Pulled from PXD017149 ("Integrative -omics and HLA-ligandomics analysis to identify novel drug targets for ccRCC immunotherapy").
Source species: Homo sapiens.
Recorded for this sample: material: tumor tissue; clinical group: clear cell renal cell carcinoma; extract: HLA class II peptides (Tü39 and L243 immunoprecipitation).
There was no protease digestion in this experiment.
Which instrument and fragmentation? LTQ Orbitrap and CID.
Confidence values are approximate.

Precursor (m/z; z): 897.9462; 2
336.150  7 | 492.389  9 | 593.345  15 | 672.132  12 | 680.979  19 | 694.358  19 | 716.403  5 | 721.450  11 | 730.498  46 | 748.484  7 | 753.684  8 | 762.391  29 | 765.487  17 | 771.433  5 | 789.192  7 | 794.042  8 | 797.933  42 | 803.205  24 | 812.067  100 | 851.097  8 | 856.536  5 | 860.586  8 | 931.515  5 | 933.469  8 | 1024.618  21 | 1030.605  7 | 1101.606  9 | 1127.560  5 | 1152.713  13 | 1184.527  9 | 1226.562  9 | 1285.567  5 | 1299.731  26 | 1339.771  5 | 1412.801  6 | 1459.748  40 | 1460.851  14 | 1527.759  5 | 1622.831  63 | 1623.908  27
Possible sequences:
#1 VPADIFQMQATTRYPG [strong]
Modifications: none
Calculated mass: 1793.8771 Da
Intensity explained: 20%
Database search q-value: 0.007
Observed mass: 1793.878 Da
Stretches of unproven order: V1-A3, D4-Q7, M8-A10, T11-R13, P15-G16
Explained peaks:
- 336.150: y3
- 694.358: y6
- 771.433: b7
- 1459.748: b13
- 1527.759: y13
- 1622.831: b14